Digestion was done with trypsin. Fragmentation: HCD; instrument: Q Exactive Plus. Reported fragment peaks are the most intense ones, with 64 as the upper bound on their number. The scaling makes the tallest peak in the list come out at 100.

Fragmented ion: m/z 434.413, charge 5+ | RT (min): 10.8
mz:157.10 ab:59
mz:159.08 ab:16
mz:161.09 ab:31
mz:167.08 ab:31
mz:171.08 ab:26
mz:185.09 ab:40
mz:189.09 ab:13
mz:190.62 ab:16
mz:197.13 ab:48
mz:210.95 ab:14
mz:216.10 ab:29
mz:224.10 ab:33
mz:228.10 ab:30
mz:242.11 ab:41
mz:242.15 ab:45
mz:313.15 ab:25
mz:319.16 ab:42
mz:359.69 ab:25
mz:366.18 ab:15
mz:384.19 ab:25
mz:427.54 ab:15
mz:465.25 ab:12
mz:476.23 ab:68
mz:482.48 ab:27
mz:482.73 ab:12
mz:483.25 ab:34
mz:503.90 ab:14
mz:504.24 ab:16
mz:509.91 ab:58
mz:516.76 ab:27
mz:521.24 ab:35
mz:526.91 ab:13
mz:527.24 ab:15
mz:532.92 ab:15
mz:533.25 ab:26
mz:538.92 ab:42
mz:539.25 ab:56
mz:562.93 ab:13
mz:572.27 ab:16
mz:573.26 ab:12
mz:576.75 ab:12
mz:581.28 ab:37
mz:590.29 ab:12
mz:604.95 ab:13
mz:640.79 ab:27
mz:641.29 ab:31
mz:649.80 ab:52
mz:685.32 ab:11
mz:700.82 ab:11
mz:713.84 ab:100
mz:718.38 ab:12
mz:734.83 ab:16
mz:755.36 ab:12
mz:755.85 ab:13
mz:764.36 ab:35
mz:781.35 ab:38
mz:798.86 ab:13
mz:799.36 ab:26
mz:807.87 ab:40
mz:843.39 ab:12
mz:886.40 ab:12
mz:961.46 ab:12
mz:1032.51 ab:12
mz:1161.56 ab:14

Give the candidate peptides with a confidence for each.
AAVPSGASTGAHEANEKRDGDK [99%]

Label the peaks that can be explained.
y3 +GDK 319.16 | y5 +RD 590.29 | y6 +K 718.38 | y6 2+ 359.69 | y8 +NE 961.46 | y9 +A 1032.51 | y9 2+ 516.76 | y10 +E 1161.56 | y10 2+ 581.28 | y11 2+ +H 649.80 | y12 2+ +A 685.32 | y13 2+ +G 713.84 | y13 3+ 476.23 | y14 2+ +T 764.36 | y14 3+ 509.91 | y15 2+ +S 807.87 | y15 3+ 538.92 | y16 2+ +A 843.39 | b3 +AAV 242.15 | b6 +PSG 483.25 | b17 3+ 526.91 | y5-H2O 572.27 | y5-NH3 573.26 | y11-H2O 2+ 640.79 | y11-NH3 2+ 641.29 | y14-H2O 2+ 755.36 | y14-NH3 2+ 755.85 | y15-H2O 2+ 798.86 | y15-NH3 2+ 799.36 | b6-H2O 465.25 | b17-NH3 2+ 781.35 | int(PS-CO) 157.10 | int(AS) 159.08 | int(ST-CO) 161.09 | int(PS-H2O) 167.08 | int(ST-H2O) 171.08 | int(PS) 185.09 | int(ST) 189.09 | int(VP) 197.13 | int(SGA) 216.10 | int(PSG-H2O) 224.10 | int(PSG) 242.11 | int(PSGA) 313.15 | y15 3+ isotope 539.25

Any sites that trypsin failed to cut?
Total missed: 2 (after K17 and R18).